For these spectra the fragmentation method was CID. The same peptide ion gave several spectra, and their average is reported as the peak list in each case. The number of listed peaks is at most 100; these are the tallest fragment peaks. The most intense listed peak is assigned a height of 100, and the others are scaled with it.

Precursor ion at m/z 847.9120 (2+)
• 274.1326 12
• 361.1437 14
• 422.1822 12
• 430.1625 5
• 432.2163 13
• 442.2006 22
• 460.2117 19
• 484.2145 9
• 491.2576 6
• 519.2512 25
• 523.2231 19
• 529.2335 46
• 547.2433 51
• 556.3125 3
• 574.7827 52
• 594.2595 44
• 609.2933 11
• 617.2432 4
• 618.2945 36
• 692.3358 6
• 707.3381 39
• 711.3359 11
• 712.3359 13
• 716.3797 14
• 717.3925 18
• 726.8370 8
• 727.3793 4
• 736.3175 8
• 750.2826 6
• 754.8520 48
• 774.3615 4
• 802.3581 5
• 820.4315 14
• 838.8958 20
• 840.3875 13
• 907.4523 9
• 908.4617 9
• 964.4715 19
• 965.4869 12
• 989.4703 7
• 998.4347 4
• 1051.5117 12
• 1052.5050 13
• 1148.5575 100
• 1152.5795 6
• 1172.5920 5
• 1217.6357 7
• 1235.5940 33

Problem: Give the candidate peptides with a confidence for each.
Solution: SVSWSPSGSLLATC(cam)SR, 99%

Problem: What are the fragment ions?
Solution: 274.1326: b3 | 361.1437: SWS internal | 422.1822: y3 | 432.2163: a4 | 442.2006: b4-H2O | 460.2117: b4 | 519.2512: a5 | 523.2231: y4 | 529.2335: b5-H2O | 547.2433: b5 | 574.7827: y11(2+) | 594.2595: y5 | 609.2933: y12-H2O(2+) | 618.2945: y12(2+) | 707.3381: y6 | 711.3359: y13(2+) | 754.8520: y14(2+) | 820.4315: y7 | 838.8958: precursor-H2O(2+) | 907.4523: y8 | 908.4617: y8 isotope | 964.4715: y9 | 965.4869: y9 isotope | 1051.5117: y10 | 1052.5050: y10 isotope | 1148.5575: y11 | 1172.5920: b12 | 1235.5940: y12

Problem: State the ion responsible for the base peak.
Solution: At m/z 1148.5575 the ion is y11, which denotes the last 11 residues (PSGSLLATCSR), charge 1+.